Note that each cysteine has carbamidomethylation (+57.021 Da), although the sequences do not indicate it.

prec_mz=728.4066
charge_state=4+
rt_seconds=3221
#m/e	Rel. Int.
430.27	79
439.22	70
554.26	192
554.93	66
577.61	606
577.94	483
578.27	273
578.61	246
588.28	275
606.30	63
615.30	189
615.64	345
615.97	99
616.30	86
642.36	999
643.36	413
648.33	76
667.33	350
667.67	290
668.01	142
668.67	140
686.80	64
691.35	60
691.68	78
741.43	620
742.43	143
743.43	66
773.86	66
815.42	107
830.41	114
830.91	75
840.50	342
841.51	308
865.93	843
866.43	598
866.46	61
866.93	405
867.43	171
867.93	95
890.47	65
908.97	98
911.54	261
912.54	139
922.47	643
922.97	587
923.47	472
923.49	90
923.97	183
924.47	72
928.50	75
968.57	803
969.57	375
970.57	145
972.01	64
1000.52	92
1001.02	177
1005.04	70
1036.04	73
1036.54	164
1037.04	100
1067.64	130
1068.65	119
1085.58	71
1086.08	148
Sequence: MRVSEVYHGRLAM[+15.9949]LAIVGAVVPDILGK - 0.45; or M[+15.9949]RVSEVYHGRLAMLAIVGAVVPDILGK - 0.45
Too few site-determining ions to place the modification firmly.
Protein: Chloroplast light-harvesting complex I protein (Lhca5, A8HPC6)
Residues: 233-259
Neutral mass: 2909.597 Da
Peak identities, taking the likeliest candidate: 430.27 [y4], 554.26 [b14^3], 577.61 [b15^3], 615.64 [b16^3], 642.36 [y6], 643.36 [y6+i], 667.33 [b18^3], 741.43 [y7], 742.43 [y7+i], 773.86 [b13^2], 830.41 [b14^2], 840.50 [y8], 865.93 [b15^2], 911.54 [y9], 912.54 [y9+i], 922.97 [b16^2], 968.57 [y10], 969.57 [y10+i], 972.01 [b17^2], 1001.02 [b18^2], 1036.54 [b19^2], 1067.64 [y11], 1086.08 [b20^2]

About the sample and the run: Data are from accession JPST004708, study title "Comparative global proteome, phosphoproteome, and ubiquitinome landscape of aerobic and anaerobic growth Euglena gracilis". The sample originates from Euglena gracilis. The sample: strain: NIES-48; material: cells; treatment: anaerobic (sealed, dark, no shaking, 2 days); medium: nitrogen-free modified Cramer-Myers medium pH 3.5; extract: K-epsilon-GG ubiquitin remnant peptide enrichment; method: timsTOF HT, 60 min gradient, DDA. Digestion: trypsin. Expect fragment mass errors of up to 0.5 m/z.